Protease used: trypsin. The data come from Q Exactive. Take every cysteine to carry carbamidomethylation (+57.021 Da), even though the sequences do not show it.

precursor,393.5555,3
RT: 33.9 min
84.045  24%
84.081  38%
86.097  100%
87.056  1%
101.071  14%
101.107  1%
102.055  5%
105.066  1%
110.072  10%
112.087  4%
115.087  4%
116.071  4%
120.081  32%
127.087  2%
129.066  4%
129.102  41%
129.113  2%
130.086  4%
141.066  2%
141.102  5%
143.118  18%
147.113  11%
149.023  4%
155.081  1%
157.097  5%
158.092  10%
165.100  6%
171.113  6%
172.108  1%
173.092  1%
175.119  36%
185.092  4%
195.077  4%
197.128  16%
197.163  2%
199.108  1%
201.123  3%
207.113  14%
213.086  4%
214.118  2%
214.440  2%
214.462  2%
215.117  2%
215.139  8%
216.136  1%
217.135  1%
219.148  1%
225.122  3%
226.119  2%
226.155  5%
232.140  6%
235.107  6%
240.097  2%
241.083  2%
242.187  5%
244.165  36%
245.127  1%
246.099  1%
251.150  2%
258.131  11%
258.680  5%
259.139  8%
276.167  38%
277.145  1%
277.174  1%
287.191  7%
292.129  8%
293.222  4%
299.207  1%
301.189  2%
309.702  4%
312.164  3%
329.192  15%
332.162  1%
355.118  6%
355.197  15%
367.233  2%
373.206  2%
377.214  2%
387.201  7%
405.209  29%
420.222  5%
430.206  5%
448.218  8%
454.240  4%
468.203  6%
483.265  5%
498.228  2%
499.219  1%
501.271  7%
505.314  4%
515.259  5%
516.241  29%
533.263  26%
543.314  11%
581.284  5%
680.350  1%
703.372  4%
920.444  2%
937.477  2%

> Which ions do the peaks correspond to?
175.119 [y1+ +R] | 276.167 [y2+ +T] | 405.209 [y3+ +E] | 533.263 [y4+ +Q] | 703.372 [y6+ +GL] | 937.477 [y8+ +SF] | 242.187 [b2+ +LK] | 158.092 [y1-NH3+] | 259.139 [y2-NH3+] | 387.201 [y3-H2O+] | 515.259 [y4-H2O+] | 516.241 [y4-NH3+] | 258.131 [y4-H2O++] | 920.444 [y8-NH3+] | 143.118 [int. GL-CO] | 171.113 [int. GL] | 207.113 [int. SF-CO] | 216.136 [int. KS] | 235.107 [int. SF] | 292.129 [int. SFG] | 420.222 [int. KSFG] | 84.045 [imm(E-H2O)] | 84.081 [imm(K-NH3)] | 86.097 [imm(L/I)] | 101.071 [imm(Q)] | 101.107 [imm(K)] | 102.055 [imm(E)] | 112.087 [imm(R-NH3)] | 120.081 [imm(F)] | 129.113 [imm(R)]

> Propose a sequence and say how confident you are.
LKSFGLQETR
Match probability: 0.99
Probably co-isolated: GCHLLVATPGR, charge 3, m/z 394.21; its peaks: 232.140 [y2+] | 329.192 [y3+] | 355.118 [b3+] | 468.203 [b4+] | 581.284 [b5+]